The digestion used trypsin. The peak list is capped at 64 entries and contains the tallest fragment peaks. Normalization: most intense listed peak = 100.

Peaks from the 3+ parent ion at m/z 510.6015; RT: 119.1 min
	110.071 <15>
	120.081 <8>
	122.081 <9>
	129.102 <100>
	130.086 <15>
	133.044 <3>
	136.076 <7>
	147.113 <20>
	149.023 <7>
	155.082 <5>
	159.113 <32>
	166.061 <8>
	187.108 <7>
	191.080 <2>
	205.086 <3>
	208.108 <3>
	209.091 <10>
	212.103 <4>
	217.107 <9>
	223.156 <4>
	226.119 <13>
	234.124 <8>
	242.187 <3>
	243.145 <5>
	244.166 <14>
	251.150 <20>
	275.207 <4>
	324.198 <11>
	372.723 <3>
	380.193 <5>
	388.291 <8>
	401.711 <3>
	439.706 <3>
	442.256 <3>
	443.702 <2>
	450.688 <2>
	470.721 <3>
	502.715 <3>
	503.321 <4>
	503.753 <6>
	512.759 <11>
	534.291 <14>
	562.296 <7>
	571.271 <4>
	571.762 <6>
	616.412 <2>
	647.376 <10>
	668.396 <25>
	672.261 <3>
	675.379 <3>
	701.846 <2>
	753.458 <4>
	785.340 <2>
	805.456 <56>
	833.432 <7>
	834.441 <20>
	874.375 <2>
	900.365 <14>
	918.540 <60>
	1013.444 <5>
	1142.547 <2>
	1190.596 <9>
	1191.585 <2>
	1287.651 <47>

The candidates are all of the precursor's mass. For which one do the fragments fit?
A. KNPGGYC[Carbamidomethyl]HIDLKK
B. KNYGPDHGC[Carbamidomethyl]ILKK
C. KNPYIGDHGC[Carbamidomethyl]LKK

A, namely KNPGGYC[Carbamidomethyl]HIDLKK. b and y ions matched to peaks: 10 for A, 7 for B and 7 for C.

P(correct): 99%
Peak identities: 110.071 imm H, 129.102 y1-H2O, 130.086 y1-NH3, 133.044 imm C(cam), 136.076 imm Y, 147.113 y1, 212.103 internal PGG, 226.119 b2-NH3, 243.145 b2, 275.207 y2, 380.193 b4-NH3, 388.291 y3, 503.321 y4, 571.762 b10^2, 616.412 y5, 753.458 y6, 1190.596 y10, 1287.651 y11